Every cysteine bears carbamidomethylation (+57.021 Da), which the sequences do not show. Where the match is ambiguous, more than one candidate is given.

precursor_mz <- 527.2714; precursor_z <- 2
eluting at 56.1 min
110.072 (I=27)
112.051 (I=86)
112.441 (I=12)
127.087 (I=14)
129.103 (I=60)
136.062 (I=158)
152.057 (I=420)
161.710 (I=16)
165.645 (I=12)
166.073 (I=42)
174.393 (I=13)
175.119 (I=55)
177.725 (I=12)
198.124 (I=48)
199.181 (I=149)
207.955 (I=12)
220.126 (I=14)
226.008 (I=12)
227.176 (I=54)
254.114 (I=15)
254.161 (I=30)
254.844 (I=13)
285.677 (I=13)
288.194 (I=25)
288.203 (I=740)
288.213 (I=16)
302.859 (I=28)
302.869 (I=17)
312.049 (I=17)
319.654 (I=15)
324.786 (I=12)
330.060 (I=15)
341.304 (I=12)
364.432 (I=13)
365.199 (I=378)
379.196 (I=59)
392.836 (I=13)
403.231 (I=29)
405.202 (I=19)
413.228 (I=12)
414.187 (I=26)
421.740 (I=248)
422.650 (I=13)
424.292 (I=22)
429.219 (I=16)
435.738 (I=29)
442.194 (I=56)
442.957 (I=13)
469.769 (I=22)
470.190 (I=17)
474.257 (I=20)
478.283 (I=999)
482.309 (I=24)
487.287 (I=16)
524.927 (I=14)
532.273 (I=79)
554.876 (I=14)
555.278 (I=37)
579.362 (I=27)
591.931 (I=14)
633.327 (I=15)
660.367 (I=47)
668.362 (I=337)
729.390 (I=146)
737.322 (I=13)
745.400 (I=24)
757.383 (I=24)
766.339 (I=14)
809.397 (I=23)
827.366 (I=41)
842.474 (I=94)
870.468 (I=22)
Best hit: ILS(+79.97)KEDIR
Certainty: 0.50
Other possibilities: IIS(+79.97)KEDIR (confidence 0.50)
The I/L forms fit the peaks equally well.
Peak assignments (first sequence): [(478.283, "precursor-H3PO4++"), (288.203, "y2"), (365.199, "y6-H3PO4++"), (668.362, "b6-H3PO4"), (421.740, "y7-H3PO4++"), (199.181, "a2"), (729.390, "y6-H3PO4"), (842.474, "y7-H3PO4"), (532.273, "y4"), (175.119, "y1"), (227.176, "b2"), (660.367, "y5"), (827.366, "y6"), (403.231, "y3"), (414.187, "y6++"), (424.292, "b4-H3PO4"), (766.339, "b6")]

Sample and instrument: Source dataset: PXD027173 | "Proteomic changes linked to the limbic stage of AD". Derived from Homo sapiens. Recorded for this sample: material: brain tissue, entorhinal cortex; clinical group: Alzheimer's disease (Braak stage III-IV); extract: Fe(III)-IMAC phosphopeptide enrichment. The digest was prepared with trypsin. Fragmentation was carried out by HCD, with Q Exactive HF as the instrument.